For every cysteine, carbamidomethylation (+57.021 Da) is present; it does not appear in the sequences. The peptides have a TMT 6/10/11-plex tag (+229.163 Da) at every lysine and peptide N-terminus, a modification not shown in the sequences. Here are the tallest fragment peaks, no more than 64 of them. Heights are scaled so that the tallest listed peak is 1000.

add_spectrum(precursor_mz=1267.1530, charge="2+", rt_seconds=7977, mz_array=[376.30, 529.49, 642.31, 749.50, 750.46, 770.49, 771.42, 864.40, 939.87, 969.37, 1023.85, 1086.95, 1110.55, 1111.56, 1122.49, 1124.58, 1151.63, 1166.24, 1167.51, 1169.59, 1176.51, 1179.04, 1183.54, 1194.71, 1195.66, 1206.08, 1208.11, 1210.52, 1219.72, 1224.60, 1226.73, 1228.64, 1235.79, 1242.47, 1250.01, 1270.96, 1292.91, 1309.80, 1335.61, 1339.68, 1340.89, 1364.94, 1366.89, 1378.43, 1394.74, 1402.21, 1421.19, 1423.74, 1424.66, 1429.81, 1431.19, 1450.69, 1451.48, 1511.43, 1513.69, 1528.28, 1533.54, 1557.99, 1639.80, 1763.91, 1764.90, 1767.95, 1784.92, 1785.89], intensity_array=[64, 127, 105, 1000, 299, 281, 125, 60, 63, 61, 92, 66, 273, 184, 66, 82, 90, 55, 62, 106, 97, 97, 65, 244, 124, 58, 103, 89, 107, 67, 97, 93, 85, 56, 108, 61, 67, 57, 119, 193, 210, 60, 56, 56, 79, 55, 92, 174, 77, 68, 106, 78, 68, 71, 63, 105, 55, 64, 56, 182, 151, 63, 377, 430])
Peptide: GLELQPQDNN[+0.9840]GLCDPYIK (99%)
Calculated mass: 2532.2936 Da
Mass error: -0.8 ppm
Bonds covered: 9 of 17
Source protein: Myoferlin (MYOF, Q9NZM1)
Location: 1562-1579
Organism: Homo sapiens
Fragment ions: {"376.30": "y1", "529.49": "b3", "642.31": "b4", "749.50": "y4", "750.46": "y4 M+1", "770.49": "b5", "771.42": "b5 M+1", "864.40": "y5", "1110.55": "b8", "1111.56": "b8 M+1", "1194.71": "y8", "1195.66": "y8 M+1", "1224.60": "b9", "1309.80": "y9", "1339.68": "b10", "1423.74": "y10", "1424.66": "y10 M+1", "1763.91": "y13", "1764.90": "y13 M+1", "1767.95": "b14-NH3", "1784.92": "b14", "1785.89": "b14 M+1"}

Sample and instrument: Biological source: Homo sapiens. Digestion of the proteins employed trypsin. Peptides were fragmented with CID and the spectra were recorded on Orbitrap Fusion. The fragment scans are low resolution (about ±0.5 m/z).